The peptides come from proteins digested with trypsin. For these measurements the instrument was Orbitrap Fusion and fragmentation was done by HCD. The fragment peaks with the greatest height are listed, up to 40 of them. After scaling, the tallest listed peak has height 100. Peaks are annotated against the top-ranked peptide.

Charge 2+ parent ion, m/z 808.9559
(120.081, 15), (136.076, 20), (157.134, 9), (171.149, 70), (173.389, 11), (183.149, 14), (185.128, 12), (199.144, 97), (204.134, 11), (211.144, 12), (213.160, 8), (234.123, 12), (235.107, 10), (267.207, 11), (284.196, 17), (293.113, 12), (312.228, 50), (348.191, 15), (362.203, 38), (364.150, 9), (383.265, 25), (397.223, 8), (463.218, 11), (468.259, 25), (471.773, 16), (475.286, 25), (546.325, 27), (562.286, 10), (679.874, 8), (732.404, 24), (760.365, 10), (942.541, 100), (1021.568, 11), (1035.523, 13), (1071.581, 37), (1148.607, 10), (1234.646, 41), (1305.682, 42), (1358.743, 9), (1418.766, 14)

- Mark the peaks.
  204.134  y2 +GK
362.203  y4 +GT
475.286  y5 +I
732.404  y7 +WA
942.541  y9 +PI
471.773  y9++
1234.646  y11 +YE
1305.682  y12 +A
1418.766  y13 +I
199.144  b2 +VV
312.228  b3 +I
383.265  b4 +A
546.325  b5 +Y
1071.581  b9
171.149  a2
157.134  int(IA-CO)
183.149  int(PI-CO)
185.128  int(IA)
211.144  int(PI)
213.160  int(VI)
235.107  int(AY)
284.196  int(VIA)
293.113  int(YE)
348.191  int(IAY)
364.150  int(AYE)
397.223  int(PIW)
468.259  int(PIWA)
136.076  imm(Y)

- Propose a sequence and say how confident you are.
  1. VVIAYEPIWAIGTGK - 99%

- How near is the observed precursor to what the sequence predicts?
  Error -0.1 ppm vs. calculated m/z 808.9560.